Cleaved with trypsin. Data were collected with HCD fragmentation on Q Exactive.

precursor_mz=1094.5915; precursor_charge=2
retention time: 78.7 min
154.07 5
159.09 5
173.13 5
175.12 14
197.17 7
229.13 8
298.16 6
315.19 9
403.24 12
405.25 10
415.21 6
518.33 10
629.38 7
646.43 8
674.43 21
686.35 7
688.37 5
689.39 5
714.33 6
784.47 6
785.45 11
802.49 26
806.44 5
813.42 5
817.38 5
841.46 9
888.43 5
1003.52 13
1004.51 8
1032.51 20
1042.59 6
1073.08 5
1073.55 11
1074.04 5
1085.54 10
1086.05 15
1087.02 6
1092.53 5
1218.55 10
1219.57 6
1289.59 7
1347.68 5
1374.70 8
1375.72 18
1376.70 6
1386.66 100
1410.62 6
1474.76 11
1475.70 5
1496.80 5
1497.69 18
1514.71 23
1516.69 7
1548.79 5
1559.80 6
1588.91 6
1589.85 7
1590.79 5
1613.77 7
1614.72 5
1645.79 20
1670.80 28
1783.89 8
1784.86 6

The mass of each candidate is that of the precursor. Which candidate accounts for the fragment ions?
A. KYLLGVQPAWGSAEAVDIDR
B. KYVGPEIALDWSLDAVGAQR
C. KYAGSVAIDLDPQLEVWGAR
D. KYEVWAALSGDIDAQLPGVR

A - KYLLGVQPAWGSAEAVDIDR.

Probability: 99%
Marked peaks:
y3: 403.24
y6: 688.37
y8: 888.43
y10: 1032.51
y11: 1218.55
y12: 1289.59
y13: 1386.66
y14: 1514.71
y15: 1613.77
y16: 1670.80
y17: 1783.89
b3: 405.25
b4: 518.33
b6: 674.43
b7: 802.49
y14-NH3: 1497.69
b7-H2O: 784.47
b7-NH3: 785.45
a6: 646.43
prec-NH3^2: 1086.05
Imm-W: 159.09